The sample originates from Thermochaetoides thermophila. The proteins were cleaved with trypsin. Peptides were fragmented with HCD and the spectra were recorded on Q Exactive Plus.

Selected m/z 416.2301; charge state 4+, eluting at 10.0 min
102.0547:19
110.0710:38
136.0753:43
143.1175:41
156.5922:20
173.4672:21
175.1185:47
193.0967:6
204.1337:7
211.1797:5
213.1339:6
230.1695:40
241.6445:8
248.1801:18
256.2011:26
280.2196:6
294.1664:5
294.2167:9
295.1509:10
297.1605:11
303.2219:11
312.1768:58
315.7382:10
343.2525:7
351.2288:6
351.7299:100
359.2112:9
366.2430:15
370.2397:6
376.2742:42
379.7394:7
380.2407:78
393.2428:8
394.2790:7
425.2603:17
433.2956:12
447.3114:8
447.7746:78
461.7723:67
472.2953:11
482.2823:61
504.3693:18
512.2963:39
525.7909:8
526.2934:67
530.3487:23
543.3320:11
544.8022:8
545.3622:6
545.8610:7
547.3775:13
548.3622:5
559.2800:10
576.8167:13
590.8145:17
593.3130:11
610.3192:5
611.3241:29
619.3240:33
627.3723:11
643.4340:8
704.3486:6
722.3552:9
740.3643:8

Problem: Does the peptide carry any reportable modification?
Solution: Reportable modification: yes; a TMT 6/10/11-plex tag on the N-terminus, a TMT 6/10/11-plex tag on K1 and deamidation on N2.

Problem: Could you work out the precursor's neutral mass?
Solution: The expression (m/z − 1.00728) × 4 evaluates to 1660.891 Da.

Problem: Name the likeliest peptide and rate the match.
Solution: (tmt)-K(tmt)N(deam)GYEEGLHR (confidence 99%)

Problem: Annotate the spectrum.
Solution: 102.05 = imm E, 110.07 = imm H, 136.08 = imm Y, 156.59 = y_2^2+, 175.12 = y_1, 213.13 = y_3^2+, 230.17 = intact tag, 241.64 = y_4^2+, 294.17 = y_2-H2O, 294.22 = b_1^2+, 295.15 = y_2-NH3, 297.16 = y_5-H2O^2+, 312.18 = y_2, 351.73 = b_2^2+, 380.24 = b_3^2+, 425.26 = y_3, 461.77 = b_4^2+, 482.28 = y_4, 526.29 = b_5^2+, 590.81 = b_6^2+, 593.31 = y_5-H2O, 610.32 = b_7-H2O^2+, 611.32 = y_5, 619.32 = b_7^2+, 722.36 = y_6-H2O, 740.36 = y_6